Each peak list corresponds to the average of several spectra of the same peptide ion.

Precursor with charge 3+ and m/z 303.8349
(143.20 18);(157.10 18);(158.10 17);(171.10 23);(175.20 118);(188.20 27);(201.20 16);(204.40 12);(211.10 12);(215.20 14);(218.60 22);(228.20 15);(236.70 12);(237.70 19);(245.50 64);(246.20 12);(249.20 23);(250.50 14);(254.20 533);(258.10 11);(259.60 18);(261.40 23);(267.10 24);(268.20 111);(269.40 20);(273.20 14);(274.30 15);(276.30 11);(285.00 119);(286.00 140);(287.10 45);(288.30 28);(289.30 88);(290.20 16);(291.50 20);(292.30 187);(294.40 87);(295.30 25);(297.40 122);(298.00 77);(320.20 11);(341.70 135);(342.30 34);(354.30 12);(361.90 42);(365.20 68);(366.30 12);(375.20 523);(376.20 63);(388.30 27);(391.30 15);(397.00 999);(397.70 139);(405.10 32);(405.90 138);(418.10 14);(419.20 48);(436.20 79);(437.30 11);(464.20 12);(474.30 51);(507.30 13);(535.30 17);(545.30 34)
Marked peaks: 175.20 [y1], 375.20 [y3], 474.30 [y4], 545.30 [y5], 341.70 [y6 2+], 405.90 [y7 2+], 365.20 [b3], 436.20 [b4], 218.60 [b4 2+], 268.20 [b5 2+], 366.30 [b3 isotope], 376.20 [y3 isotope], 437.30 [b4 isotope]
Best hit: VQHAVAER
ID confidence: confident
Close rivals: none
Modifications: none
Formula: C38H64N14O12
Theoretical neutral mass: 908.4828 Da
Matched intensity: 29%
Source protein: Eukaryotic translation initiation factor 3 subunit G (tif35, P78795)
Order not shown by the fragments: A6-E7

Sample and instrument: Sampled organism(s): Schizosaccharomyces pombe. Fragmented using CID. The fragment scans are low resolution (about ±0.5 m/z).